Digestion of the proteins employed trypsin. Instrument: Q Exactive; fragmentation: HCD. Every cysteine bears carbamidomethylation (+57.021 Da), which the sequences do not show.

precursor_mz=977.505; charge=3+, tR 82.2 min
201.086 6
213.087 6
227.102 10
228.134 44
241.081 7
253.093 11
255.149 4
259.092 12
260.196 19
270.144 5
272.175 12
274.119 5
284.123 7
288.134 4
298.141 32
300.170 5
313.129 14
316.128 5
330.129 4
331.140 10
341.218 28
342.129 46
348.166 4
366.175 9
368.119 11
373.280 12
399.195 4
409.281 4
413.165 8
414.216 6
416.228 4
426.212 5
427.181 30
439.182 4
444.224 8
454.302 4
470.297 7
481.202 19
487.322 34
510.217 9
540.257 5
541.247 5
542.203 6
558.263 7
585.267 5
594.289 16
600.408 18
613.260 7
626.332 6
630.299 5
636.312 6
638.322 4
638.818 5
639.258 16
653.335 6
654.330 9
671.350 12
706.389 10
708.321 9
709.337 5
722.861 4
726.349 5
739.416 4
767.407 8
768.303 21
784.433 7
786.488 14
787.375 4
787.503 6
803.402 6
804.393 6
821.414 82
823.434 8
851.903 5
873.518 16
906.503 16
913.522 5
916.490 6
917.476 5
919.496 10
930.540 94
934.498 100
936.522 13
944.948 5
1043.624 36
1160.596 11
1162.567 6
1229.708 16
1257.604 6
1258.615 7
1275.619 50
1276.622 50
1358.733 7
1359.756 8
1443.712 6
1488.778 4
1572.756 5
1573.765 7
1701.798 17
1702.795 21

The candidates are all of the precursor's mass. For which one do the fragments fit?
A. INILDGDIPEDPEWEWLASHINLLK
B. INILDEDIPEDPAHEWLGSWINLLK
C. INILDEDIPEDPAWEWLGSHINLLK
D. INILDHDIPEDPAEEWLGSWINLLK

D, sequence INILDHDIPEDPAEEWLGSWINLLK.

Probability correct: 0.99
Fragment matches: b8+ at 934.498; y8+ at 930.540; b7+ at 821.414; b11+ isotope at 1276.622; b11+ at 1275.619; int PED at 342.129; b2+ at 228.134; y9+ at 1043.624; y4+ at 487.322; int PAE at 298.141; int PAEE at 427.181; b3+ at 341.218; b15+ isotope at 1702.795; y2+ at 260.196; int LDHD at 481.202; y5+ at 600.408; b15+ at 1701.798; int PEDPAE at 639.258; a8+ at 906.503; y7+ at 873.518; y10+ at 1229.708; int GSW-H2O at 313.129; y6+ at 786.488; int WL-CO at 272.175; y3+ at 373.280; int EE at 259.092; int DHD at 368.119; b10+ at 1160.596; int DH at 253.093; int PE at 227.102; int GSW at 331.140; b6+ at 706.389; int LDH at 366.175; int PEDPA at 510.217; int EDPA at 413.165; int WLGS at 444.224; y4-NH3+ at 470.297; int DPA at 284.123; b11-H2O+ isotope at 1258.615; int PAEEW at 613.260; b14+ isotope at 1573.765; int EE-H2O at 241.081; b11-H2O+ at 1257.604; int WIN at 414.216; b13+ at 1443.712; b7-NH3+ at 804.393; b8-H2O+ at 916.490; b7-H2O+ at 803.402; int DP at 213.087; int AE at 201.086; int SW at 274.119; int WL at 300.170; b14+ at 1572.756; int EW at 316.128; int PAEEWL at 726.349; b8-NH3+ at 917.476; b4+ at 454.302; int PEDP at 439.182; int EW-CO at 288.134; int AEE at 330.129